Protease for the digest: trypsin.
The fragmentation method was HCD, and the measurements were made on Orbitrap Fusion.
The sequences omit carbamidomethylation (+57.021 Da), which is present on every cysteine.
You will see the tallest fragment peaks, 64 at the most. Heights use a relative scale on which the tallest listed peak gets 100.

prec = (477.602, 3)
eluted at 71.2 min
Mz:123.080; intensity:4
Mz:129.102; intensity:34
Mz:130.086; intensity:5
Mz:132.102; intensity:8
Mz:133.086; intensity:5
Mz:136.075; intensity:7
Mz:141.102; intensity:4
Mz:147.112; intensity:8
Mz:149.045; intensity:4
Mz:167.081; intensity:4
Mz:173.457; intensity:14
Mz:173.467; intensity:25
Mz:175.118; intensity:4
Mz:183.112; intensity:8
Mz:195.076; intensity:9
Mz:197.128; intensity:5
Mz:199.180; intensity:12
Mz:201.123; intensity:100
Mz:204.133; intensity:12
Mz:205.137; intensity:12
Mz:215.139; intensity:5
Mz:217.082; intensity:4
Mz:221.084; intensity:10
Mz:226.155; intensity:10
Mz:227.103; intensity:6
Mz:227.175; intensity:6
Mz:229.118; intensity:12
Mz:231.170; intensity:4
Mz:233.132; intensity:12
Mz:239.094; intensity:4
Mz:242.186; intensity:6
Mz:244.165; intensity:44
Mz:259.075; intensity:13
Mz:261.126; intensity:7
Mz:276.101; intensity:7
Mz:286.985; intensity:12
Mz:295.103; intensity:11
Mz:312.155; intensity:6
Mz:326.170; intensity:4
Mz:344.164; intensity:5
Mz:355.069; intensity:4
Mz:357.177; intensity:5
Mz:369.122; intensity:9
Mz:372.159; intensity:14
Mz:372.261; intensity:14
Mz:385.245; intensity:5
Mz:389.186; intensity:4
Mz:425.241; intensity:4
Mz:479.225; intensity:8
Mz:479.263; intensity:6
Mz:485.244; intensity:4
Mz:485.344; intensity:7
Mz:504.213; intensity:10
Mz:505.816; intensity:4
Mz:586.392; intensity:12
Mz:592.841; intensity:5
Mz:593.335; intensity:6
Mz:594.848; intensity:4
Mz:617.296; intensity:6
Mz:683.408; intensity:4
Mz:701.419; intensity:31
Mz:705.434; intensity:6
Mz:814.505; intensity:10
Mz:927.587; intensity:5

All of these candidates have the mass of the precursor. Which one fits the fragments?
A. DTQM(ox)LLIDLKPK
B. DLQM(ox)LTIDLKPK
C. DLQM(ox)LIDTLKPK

C, that is, DLQM(ox)LIDTLKPK. Matches (b and y ions) = 5 for A, 10 for B and 12 for C.

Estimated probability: 99%
Annotated peaks: y1-H2O = 129.102 | y1-NH3 = 130.086 | y1 = 147.112 | internal TL-H2O = 197.128 | internal LI-CO = 199.180 | a2 = 201.123 | internal TL = 215.139 | internal DT = 217.082 | y2-H2O = 226.155 | internal LI = 227.175 | b2 = 229.118 | internal M(ox)L-CO = 233.132 | internal LK = 242.186 | y2 = 244.165 | internal M(ox)L = 261.126 | internal QM(ox) = 276.101 | b3 = 357.177 | y3 = 372.261 | internal LQM(ox) = 389.186 | y4 = 485.344 | b4 = 504.213 | y5 = 586.392 | y10-H2O++ = 592.841 | y10-NH3++ = 593.335 | b5 = 617.296 | y6-H2O = 683.408 | y6 = 701.419 | y7 = 814.505 | y8 = 927.587